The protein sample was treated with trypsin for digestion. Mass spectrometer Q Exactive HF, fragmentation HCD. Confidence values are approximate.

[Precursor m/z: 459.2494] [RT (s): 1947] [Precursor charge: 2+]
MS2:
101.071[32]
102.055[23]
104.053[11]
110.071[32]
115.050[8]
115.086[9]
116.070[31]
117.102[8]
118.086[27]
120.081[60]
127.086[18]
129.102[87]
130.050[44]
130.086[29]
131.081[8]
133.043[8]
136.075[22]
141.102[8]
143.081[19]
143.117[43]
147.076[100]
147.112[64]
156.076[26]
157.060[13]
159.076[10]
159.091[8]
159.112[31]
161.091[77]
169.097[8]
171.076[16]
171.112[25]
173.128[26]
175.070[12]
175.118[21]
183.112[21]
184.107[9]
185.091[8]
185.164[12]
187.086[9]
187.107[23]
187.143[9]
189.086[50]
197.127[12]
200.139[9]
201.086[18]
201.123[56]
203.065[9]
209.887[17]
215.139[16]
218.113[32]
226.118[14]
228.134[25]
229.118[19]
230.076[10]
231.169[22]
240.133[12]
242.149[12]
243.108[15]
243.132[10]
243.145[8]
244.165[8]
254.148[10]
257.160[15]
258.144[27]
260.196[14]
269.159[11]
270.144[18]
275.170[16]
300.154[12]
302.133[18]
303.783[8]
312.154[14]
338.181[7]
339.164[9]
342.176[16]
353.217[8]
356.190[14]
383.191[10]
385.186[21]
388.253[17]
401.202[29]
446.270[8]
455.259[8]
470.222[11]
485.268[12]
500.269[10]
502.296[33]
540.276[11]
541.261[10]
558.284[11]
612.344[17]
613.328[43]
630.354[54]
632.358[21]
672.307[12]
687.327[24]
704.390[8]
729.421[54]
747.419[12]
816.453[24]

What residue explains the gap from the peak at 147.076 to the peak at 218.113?
Difference 71.037, in line with alanine (A) (residue mass 71.037).

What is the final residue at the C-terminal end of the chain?
Residue: glutamine (Q).

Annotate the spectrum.
mz,ion
101.071,imm(Q)
102.055,imm(E)
130.050,y1-17
147.076,y1
173.128,a2
183.112,b2-18
201.086,y2-17
201.123,b2
218.113,y2
312.154,b3-18
383.191,b4-18
401.202,b4
500.269,b5

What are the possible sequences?
VTEAVLSAQ
Certainty: 98%

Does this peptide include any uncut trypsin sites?
Missed cleavages: none.

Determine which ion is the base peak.
The identity of the m/z 147.076 peak is y1: the last residue (Q), charge 1+.